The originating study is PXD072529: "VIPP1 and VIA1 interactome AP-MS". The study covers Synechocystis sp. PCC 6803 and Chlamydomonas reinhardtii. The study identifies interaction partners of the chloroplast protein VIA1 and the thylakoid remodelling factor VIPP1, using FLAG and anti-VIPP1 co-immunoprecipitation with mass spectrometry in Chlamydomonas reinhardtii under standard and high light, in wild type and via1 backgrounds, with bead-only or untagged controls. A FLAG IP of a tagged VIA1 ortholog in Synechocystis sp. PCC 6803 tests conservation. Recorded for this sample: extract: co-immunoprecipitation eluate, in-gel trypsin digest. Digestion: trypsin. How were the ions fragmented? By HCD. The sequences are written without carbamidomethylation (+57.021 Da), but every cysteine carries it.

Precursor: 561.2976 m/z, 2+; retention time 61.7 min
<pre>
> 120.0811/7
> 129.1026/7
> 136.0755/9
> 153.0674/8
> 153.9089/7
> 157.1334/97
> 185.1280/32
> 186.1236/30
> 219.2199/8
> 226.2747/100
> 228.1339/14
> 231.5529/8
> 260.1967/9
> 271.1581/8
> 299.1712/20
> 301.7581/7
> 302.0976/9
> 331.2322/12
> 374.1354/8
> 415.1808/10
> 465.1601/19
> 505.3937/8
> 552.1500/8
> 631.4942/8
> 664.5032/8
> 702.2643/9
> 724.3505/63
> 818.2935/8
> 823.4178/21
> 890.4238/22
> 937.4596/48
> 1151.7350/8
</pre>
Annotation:
y1-H2O	129.1026
Imm-Y	136.0755
a2	157.1334
b2	185.1280
int(LN)	228.1339
y2	260.1967
b3	299.1712
int(DDA)	302.0976
y3	331.2322
int(DDAI)	415.1808
int(YDDA)	465.1601
y6	724.3505
y7	823.4178
y8	937.4596
Sequence: ALNVYDDAIK
Probability correct: 0.99
Calculated mass: 1120.5764 Da; Precursor error: +3.7 ppm; Matched intensity: 58%; Backbone bonds with an ion: 5 of 9; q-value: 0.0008; Protein match: PB1 domain-containing protein (CHLRE_10g430501v5, A0A2K3D9U2); Protein positions: 47-56; Organism: Chlamydomonas reinhardtii; Precursor neutral mass: 1120.581 Da